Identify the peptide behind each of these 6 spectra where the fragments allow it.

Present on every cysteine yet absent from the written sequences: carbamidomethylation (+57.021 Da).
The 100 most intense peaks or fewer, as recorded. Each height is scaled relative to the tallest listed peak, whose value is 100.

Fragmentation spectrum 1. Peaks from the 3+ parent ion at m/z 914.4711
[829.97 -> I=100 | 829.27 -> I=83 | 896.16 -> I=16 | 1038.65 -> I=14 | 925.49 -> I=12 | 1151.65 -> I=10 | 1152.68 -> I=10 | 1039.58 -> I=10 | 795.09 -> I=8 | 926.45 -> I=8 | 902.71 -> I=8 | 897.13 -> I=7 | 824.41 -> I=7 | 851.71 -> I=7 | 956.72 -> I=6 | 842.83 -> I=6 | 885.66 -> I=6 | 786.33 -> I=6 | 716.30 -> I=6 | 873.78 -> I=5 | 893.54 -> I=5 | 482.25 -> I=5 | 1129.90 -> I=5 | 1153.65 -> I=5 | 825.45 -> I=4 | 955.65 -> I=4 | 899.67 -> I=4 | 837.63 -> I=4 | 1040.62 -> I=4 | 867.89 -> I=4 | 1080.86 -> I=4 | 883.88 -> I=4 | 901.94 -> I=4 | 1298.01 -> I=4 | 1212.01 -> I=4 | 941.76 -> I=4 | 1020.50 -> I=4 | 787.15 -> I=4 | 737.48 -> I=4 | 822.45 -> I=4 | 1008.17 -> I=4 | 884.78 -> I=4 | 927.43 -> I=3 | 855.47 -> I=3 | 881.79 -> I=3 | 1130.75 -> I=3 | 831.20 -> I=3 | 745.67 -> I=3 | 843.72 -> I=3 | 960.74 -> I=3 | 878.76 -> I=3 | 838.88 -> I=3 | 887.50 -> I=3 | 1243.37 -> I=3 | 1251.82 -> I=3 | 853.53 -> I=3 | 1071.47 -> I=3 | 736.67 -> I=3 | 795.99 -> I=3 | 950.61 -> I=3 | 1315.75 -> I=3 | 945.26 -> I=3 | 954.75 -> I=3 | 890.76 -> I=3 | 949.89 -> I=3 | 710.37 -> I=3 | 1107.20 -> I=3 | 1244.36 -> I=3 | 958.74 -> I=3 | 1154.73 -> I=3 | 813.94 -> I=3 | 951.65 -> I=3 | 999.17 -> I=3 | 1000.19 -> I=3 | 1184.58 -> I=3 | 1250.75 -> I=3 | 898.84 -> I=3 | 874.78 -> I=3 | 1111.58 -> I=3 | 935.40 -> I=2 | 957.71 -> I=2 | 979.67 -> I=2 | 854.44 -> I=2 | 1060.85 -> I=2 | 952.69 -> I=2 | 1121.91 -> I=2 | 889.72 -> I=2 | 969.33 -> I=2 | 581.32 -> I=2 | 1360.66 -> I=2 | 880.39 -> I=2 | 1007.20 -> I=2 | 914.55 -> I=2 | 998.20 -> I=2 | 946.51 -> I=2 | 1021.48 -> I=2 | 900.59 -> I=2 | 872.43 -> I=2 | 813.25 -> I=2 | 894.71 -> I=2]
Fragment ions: 482.25 y_4, 581.32 y_5, 710.37 y_6, 795.09 b_14++, 824.41 y_7, 825.45 y_7 M+1, 853.53 b_8, 925.49 y_8, 926.45 y_8 M+1, 1038.65 y_9, 1039.58 y_9 M+1, 1151.65 y_10, 1250.75 y_11
Top candidate: QKVGDVLLTYENEVILTNEVYGDK isolated at M+2
Confidence: 98%
Elemental formula: C122H195N29O42
Matched intensity: 15%
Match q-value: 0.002

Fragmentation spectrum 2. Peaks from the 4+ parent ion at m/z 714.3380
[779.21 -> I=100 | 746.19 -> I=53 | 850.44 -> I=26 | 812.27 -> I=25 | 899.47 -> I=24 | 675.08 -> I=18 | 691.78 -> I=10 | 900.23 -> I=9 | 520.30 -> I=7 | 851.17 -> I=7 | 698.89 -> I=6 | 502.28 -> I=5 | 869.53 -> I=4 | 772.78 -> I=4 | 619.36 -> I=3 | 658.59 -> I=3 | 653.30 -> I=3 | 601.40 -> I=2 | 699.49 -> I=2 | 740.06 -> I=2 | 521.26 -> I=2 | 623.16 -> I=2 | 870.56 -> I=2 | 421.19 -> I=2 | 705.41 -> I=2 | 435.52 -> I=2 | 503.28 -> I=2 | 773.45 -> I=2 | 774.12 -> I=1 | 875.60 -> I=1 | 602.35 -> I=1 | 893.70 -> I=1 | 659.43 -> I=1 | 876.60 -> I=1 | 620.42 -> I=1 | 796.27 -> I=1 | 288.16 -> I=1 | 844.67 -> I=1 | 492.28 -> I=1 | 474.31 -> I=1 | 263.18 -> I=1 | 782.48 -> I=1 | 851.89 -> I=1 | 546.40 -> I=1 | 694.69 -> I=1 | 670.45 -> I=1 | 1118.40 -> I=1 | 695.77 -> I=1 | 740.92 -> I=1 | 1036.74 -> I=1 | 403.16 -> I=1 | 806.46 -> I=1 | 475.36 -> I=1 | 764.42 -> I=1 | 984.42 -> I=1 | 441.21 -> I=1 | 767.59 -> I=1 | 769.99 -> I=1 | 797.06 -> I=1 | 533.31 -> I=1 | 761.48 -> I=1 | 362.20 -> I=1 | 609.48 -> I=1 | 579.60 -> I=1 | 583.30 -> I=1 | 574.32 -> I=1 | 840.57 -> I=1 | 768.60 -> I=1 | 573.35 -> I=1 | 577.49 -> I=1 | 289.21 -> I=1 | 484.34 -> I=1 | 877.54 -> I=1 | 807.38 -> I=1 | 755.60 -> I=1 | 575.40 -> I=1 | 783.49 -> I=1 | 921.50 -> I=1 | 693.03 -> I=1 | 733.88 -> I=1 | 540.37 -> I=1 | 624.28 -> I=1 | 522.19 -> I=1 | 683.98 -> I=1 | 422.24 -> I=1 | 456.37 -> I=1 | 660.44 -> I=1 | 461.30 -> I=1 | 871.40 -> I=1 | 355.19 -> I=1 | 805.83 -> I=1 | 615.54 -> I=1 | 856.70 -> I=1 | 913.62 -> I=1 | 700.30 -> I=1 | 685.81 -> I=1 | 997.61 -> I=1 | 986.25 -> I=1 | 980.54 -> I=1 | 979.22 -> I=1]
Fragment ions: 502.28 b_5-H2O, 503.28 b_5-H2O M+1, 520.30 b_5, 521.26 b_5 M+1, 601.40 b_6-H2O, 602.35 b_6-H2O M+1, 619.36 b_6, 620.42 b_6 M+1, 653.30 y_17+++, 658.59 y_11++, 691.78 y_18+++, 746.19 y_19+++, 850.44 y_22+++, 869.53 y_7, 870.56 y_7 M+1, 899.47 y_23+++
Top candidate: GTFDVVYDNNGKDLASCQPLIDHFK isolated at M+1
Confidence: 80%
Close rivals: GTFDVVYDNN[+0.9840]GKDLASCQPLIDHFK, probability 10%

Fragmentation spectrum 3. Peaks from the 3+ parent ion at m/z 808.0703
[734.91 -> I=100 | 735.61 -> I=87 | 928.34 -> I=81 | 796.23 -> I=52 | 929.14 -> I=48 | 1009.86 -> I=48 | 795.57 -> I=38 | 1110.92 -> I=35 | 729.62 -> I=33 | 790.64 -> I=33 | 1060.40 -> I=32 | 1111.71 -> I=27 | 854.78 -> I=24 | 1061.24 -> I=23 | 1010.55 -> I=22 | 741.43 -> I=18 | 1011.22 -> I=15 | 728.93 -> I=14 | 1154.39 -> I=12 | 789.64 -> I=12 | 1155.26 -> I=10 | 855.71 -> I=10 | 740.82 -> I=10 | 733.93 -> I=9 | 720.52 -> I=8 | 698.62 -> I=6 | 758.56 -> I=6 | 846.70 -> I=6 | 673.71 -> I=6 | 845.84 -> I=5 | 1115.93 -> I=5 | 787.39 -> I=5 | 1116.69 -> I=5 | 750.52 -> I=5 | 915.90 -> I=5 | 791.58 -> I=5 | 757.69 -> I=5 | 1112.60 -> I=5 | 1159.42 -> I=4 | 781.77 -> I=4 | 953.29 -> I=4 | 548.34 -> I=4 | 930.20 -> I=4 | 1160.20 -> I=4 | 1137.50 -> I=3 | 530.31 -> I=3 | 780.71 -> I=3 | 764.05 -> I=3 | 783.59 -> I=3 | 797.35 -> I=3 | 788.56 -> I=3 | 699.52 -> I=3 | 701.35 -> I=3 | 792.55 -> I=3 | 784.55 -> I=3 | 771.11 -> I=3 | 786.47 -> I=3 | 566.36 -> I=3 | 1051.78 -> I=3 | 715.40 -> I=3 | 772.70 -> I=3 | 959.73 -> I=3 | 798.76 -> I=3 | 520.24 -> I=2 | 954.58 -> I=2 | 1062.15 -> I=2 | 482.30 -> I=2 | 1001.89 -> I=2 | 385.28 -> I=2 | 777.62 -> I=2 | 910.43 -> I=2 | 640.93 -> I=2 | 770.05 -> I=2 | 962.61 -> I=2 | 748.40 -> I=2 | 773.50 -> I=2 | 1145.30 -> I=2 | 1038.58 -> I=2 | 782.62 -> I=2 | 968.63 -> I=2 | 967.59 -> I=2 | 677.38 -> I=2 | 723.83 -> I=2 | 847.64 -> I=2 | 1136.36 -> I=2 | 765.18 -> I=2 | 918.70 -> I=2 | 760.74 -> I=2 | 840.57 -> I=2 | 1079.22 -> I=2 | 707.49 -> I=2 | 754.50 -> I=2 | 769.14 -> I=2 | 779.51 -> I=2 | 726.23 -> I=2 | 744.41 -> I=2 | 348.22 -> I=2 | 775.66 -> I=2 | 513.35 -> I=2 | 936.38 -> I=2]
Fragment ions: 482.30 y_4, 566.36 b_5, 733.93 y_13++, 740.82 y_19+++, 790.64 y_14++, 854.78 y_15++, 928.34 y_16++, 954.58 b_8, 967.59 y_8, 1009.86 y_17++, 1038.58 y_9, 1060.40 y_18++, 1110.92 y_19++, 1154.39 y_20++
Top candidate: LSTTYFQLADEIAQDEIAHVR isolated at M+2
Confidence: 95%
Elemental formula: C107H166N28O36
Matched intensity: 29%
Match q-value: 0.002

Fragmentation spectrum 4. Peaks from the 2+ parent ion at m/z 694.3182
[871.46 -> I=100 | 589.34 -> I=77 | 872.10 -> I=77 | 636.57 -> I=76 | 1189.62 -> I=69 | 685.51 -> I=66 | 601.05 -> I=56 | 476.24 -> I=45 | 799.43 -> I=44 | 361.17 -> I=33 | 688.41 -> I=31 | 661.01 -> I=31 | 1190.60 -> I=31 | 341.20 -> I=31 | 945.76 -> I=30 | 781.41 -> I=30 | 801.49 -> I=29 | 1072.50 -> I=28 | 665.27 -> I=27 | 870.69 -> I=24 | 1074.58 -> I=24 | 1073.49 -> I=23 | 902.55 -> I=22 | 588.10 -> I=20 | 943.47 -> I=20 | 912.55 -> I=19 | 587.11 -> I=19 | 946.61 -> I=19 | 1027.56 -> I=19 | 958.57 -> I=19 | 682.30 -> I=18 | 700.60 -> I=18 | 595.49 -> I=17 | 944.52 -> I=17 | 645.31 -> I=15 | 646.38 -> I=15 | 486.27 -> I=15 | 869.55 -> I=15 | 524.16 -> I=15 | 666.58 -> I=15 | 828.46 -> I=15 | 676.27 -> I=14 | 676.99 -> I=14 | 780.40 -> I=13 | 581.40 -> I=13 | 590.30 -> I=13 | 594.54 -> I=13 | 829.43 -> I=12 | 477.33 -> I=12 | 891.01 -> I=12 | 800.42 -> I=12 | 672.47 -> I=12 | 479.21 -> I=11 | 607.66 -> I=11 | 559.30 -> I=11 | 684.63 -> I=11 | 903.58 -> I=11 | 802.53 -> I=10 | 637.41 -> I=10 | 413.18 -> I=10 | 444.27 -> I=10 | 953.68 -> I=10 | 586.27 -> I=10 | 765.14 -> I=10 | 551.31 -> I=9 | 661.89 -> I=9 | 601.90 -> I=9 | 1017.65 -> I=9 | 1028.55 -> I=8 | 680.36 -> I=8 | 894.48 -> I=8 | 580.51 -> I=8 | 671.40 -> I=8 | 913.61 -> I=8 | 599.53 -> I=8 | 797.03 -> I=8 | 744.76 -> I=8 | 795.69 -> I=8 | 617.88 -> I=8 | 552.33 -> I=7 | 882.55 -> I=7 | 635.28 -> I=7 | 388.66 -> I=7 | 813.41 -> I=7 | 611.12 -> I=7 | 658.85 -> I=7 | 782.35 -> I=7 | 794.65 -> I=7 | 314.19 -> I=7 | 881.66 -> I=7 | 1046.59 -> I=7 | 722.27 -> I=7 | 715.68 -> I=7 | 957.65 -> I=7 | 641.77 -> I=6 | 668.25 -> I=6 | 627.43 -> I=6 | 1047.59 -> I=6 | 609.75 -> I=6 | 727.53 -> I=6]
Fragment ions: 314.19 y_3-H2O, 444.27 b_4, 479.21 y_4, 559.30 b_5, 601.05 y_9++, 636.57 y_10++, 665.27 y_5, 722.27 b_6, 828.46 y_6, 943.47 y_7, 1072.50 y_8, 1073.49 y_8 M+1
Top candidate: DAKEDYWFNAK isolated at M+1
Confidence: 99%
Elemental formula: C64H87N15O20
Matched intensity: 16%
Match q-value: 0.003

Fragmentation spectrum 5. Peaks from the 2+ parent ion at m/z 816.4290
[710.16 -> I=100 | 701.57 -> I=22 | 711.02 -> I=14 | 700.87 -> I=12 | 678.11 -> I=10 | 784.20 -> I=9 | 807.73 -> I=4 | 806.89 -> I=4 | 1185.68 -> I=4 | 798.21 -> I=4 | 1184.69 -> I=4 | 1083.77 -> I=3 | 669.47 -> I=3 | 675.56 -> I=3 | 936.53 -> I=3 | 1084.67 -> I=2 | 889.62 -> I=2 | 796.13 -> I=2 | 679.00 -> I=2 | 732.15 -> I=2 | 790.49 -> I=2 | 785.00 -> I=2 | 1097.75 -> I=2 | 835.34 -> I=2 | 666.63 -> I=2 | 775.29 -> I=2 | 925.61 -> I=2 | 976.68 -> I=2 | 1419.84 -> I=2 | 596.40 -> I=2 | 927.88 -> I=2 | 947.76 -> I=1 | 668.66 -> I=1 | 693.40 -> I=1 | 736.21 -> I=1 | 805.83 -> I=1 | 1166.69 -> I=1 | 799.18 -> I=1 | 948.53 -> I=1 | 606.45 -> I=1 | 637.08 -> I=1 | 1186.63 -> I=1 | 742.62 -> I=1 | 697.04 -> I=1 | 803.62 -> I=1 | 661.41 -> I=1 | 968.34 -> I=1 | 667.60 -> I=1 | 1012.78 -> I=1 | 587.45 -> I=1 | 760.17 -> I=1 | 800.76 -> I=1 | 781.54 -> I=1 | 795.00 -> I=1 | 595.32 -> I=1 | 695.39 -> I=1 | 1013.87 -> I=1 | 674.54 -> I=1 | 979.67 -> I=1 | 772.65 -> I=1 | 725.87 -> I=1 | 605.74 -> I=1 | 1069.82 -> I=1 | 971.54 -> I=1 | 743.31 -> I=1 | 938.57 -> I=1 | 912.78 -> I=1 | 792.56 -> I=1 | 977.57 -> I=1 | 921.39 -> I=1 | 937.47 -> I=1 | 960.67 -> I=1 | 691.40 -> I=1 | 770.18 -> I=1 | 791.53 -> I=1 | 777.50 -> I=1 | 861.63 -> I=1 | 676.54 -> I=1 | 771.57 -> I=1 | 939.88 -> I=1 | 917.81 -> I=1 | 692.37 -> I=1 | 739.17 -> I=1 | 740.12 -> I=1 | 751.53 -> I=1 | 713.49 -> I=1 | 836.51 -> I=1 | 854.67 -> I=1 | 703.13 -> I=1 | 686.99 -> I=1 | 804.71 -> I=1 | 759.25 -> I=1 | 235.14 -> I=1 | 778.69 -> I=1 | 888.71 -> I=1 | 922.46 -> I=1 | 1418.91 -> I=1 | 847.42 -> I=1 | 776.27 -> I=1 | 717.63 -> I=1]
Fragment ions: 700.87 y_14-H2O++, 710.16 y_14++, 806.89 precursor-H2O++, 936.53 y_10, 937.47 y_10 M+1, 1083.77 y_11, 1084.67 y_11 M+1, 1184.69 y_12
Top candidate: LVPHTFTGM[+15.9949]SAGVAVK isolated at M+1
Confidence: 99%
Elemental formula: C73H119N19O21S
Matched intensity: 43%
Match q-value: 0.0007

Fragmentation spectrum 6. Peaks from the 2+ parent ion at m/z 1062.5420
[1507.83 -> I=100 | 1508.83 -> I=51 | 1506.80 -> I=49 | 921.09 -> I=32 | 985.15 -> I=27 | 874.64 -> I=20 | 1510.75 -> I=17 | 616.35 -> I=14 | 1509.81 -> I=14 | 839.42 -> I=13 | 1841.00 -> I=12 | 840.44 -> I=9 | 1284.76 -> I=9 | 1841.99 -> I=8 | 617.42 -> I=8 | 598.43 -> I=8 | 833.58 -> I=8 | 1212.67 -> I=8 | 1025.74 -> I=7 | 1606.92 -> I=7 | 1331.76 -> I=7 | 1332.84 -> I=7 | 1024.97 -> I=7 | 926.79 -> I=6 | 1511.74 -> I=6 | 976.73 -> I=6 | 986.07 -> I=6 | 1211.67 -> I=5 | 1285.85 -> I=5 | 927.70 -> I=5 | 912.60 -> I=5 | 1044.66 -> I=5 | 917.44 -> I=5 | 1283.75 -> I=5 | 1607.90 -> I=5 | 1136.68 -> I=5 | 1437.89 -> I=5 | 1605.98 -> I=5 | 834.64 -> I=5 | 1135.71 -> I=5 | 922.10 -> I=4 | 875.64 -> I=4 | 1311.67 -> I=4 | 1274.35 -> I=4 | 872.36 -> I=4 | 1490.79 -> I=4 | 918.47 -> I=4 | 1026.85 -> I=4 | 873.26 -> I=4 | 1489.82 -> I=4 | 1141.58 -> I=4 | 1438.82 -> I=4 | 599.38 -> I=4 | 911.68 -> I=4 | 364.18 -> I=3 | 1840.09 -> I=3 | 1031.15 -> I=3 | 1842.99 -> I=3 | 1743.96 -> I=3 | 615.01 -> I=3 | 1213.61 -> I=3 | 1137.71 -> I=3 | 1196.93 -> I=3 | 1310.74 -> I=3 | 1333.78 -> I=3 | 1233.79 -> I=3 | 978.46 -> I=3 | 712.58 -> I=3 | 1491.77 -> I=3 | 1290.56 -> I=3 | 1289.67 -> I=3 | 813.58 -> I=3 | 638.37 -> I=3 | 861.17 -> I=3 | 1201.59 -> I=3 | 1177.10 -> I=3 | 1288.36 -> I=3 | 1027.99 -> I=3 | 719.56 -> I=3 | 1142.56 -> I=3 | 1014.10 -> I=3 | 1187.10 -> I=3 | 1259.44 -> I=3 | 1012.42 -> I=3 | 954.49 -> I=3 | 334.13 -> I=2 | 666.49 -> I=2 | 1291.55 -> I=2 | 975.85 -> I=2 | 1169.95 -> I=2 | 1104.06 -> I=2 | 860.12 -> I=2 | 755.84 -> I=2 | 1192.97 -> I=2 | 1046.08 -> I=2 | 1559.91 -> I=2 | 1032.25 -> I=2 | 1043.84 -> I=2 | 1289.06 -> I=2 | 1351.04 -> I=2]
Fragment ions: 598.43 b_6-H2O, 616.35 b_6, 840.44 y_8, 911.68 b_9, 921.09 y_17++, 985.15 y_18++, 1141.58 y_10, 1142.56 y_10 M+1, 1212.67 y_11, 1213.61 y_11 M+1, 1283.75 b_12, 1311.67 y_12, 1489.82 y_14-H2O, 1490.79 y_14-NH3, 1491.77 y_14-NH3 M+1, 1507.83 y_14, 1508.83 y_14 M+1, 1606.92 y_15, 1607.90 y_15 M+1, 1743.96 y_16, 1841.00 y_17, 1841.99 y_17 M+1
Top candidate: GPKPHVPVVAWDTYAGSAN[+0.9840]R isolated at M+1
Confidence: 80%
Close rivals: GPKPHVPVVAWDTYAGSANR isolated at M+2, probability 10%

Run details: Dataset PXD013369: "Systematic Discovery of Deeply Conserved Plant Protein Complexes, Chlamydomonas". The sample derives from Chlamydomonas reinhardtii. Sample details: run type: fraction series; strain: UTEX 2337 (cell wall-less); material: whole cells; extract: nuclear extract (CelLytic PN kit); method: size exclusion fractionation (BioSep-SEC-s4000), Orbitrap Fusion; fraction: 34. Proteolytic enzyme: trypsin. The fragment scans are low resolution (about ±0.5 m/z).